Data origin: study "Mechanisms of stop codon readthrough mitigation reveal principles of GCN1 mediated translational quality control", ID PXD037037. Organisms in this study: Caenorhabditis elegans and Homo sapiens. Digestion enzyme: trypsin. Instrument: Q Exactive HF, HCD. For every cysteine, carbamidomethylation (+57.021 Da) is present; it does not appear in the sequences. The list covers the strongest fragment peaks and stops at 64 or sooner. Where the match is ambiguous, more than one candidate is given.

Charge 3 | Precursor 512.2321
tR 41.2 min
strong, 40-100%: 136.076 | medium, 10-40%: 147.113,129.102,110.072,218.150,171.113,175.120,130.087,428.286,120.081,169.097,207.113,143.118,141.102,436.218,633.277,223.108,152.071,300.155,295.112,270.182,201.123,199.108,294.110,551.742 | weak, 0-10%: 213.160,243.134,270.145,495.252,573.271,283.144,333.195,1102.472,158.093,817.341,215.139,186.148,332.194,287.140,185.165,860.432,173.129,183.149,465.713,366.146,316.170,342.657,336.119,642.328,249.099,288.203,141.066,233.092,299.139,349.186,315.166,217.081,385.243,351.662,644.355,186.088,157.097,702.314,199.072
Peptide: TPAYGDLDEHSSSR
Certainty: 99%
Mass error: +3.2 ppm | Intensity explained: 39% | Cleavages seen: 10 of 13 | Species: Caenorhabditis elegans | Measured neutral mass: 1533.674 Da
Labelled peaks:
110.072  immonium H
136.076  immonium Y
158.093  y1-17
171.113  a2
175.120  y1
199.108  b2
270.145  b3
287.140  y5^2+
336.119  internal YGD
342.657  y6-18^2+
349.186  y3
351.662  y6^2+
436.218  y4
465.713  y8^2+
551.742  y10^2+
573.271  y5
633.277  y11^2+
702.314  y6
817.341  y7
1102.472  y10